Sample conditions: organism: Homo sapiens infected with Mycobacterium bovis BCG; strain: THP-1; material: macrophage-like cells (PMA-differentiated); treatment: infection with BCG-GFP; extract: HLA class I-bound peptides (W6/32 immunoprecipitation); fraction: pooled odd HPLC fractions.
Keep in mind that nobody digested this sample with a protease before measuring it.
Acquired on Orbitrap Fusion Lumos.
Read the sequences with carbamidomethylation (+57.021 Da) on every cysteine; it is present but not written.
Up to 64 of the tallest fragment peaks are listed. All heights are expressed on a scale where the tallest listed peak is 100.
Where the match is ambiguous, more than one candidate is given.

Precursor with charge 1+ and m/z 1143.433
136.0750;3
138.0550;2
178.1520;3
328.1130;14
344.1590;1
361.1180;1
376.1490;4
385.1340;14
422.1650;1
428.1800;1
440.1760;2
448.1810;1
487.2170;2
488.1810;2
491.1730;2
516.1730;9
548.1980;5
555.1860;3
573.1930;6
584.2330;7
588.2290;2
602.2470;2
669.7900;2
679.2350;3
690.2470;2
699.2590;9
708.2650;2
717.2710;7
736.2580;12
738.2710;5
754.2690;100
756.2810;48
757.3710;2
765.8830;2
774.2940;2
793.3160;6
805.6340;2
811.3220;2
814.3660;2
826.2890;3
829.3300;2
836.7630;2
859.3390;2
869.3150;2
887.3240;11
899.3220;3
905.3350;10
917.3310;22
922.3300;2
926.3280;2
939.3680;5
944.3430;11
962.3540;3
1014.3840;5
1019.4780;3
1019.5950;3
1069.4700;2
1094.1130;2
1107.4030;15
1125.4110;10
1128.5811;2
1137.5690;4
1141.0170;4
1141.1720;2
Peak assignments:
| m/z | ion |
|---|---|
| 136.0750 | Y immonium |
| 328.1130 | int PDD |
| 361.1180 | int DGMG |
| 376.1490 | int YPD |
| 385.1340 | int PDDG |
| 487.2170 | b4 |
| 491.1730 | int YPDD |
| 516.1730 | int PDDGM |
| 573.1930 | int PDDGMG |
| 584.2330 | b5-H2O |
| 588.2290 | int PYPDD |
| 602.2470 | b5 |
| 699.2590 | b6-H2O |
| 717.2710 | b6 |
| 736.2580 | y7-H2O |
| 754.2690 | y7 |
| 756.2810 | b7-H2O |
| 774.2940 | b7 |
| 887.3240 | b8-H2O |
| 899.3220 | y8-H2O |
| 905.3350 | b8 |
| 917.3310 | y8 |
| 944.3430 | b9-H2O |
| 962.3540 | b9 |
| 1014.3840 | y9 |
| 1125.4110 | p-H2O |
Plausible peptides: {"EPYPDDGMGY": "confident"}
Mods: none
Explained intensity: 74%
Bond coverage: 9 of 9
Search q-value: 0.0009
Source protein: NADH dehydrogenase [ubiquinone] 1 beta subcomplex subunit 8, mitochondrial (NDUFB8, O95169)
Residues whose order the peaks leave open: none